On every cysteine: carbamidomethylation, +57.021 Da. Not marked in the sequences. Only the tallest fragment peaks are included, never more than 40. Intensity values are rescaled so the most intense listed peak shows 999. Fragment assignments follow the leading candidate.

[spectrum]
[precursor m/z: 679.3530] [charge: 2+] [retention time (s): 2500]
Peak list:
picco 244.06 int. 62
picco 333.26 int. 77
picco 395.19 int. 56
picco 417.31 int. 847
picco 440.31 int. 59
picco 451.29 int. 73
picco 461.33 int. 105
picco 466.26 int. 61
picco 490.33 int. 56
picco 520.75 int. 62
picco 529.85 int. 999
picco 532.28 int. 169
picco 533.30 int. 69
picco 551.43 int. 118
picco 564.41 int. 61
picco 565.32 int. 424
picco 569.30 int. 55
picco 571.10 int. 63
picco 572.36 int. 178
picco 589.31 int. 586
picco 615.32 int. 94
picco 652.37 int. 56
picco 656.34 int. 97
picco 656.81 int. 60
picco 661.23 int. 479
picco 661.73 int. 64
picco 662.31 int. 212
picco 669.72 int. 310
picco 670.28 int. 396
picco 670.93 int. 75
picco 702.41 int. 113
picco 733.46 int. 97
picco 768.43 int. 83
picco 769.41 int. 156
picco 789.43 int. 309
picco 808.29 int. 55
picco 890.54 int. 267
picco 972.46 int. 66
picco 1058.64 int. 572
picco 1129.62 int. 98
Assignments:
* 333.26 = y3
* 461.33 = y4
* 532.28 = y5
* 589.31 = y6
* 702.41 = y7
* 789.43 = y8
* 395.19 = y8^2
* 890.54 = y9
* 1058.64 = y11
* 529.85 = y11^2
* 1129.62 = y12
* 565.32 = y12^2
* 615.32 = y13^2
* 569.30 = b6
* 656.34 = b7
* 769.41 = b8
* 572.36 = y6-NH3
* 520.75 = y11-H2O^2
* 451.29 = b5-NH3
* 551.43 = b6-H2O
* 808.29 = b9-H2O
* 440.31 = a5
* 670.28 = parent-H2O^2
* 533.30 = y5 13C
Best candidate: EVAPATSIGAQTGR
Probability: 99%
Modified residues: none
Formula: C56H96N18O21
Mass error: -6.1 ppm
Matched intensity: 66%
Source protein: PDZ domain-containing protein (AB1Y20_012780, A0AB34IKC4)
Residues: 1131-1144
Species: Prymnesium parvum
Neutral mass: 1356.691 Da

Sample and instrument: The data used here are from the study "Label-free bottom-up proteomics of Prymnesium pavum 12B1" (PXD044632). Species: Prymnesium parvum. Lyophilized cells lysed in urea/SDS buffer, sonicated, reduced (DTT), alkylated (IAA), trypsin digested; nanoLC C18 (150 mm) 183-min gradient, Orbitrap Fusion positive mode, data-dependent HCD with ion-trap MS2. The sample: strain: 12B1; material: lyophilized cell pellet; extract: tryptic peptides (urea/SDS lysate). Proteins were cut into peptides with trypsin. Acquisition details: instrument Orbitrap Fusion, fragmentation CID. Fragment tolerance: 0.5 m/z.